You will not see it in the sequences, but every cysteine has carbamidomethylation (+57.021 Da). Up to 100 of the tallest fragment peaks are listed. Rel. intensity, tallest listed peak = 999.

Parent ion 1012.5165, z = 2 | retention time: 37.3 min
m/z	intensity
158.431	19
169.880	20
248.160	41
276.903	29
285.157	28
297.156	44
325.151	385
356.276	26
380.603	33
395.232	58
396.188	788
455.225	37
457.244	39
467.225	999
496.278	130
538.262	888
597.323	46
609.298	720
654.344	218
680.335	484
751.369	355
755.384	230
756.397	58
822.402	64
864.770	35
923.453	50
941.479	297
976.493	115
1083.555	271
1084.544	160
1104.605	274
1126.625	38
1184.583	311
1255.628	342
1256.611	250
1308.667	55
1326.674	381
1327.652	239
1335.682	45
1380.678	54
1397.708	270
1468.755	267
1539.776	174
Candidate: QAAAAAAAAAATAAWTGTTFTK selected as M+1, leaning; else Q(+0.98)AAAAAAAAAATAAWTGTTFTK, doubtful
Deamidation and a 13C precursor both add about 1 Da.
From protein: Zinc finger RNA-binding protein (ZFR, Q96KR1) | Residues: 289-310 | Taxon: Homo sapiens
Explained peaks, taking the likeliest candidate:
248.160,y2
285.157,AAAA internal
325.151,b4-NH3
395.232,y3
396.188,b5-NH3
467.225,b6-NH3
496.278,y4
538.262,b7-NH3
597.323,y5
609.298,b8-NH3
654.344,y6
680.335,b9-NH3
751.369,b10-NH3
755.384,y7
822.402,b11-NH3
923.453,b12-NH3
941.479,y8
1083.555,y10
1184.583,y11
1255.628,y12
1308.667,y13-H2O
1326.674,y13
1380.678,y14-NH3
1397.708,y14
1468.755,y15
1539.776,y16

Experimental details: Organism(s): Homo sapiens. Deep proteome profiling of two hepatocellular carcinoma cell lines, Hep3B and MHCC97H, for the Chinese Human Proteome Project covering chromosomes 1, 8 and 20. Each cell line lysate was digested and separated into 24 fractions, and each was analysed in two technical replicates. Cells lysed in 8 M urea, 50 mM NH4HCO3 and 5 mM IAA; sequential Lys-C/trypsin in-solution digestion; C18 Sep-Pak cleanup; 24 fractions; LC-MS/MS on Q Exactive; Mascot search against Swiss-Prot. Recorded for this sample: run type: fraction series; strain: MHCC97H; material: cells; health: hepatocellular carcinoma; method: Q Exactive, data-dependent LC-MS/MS; fraction: fraction 21. Ion dissociation was performed by HCD.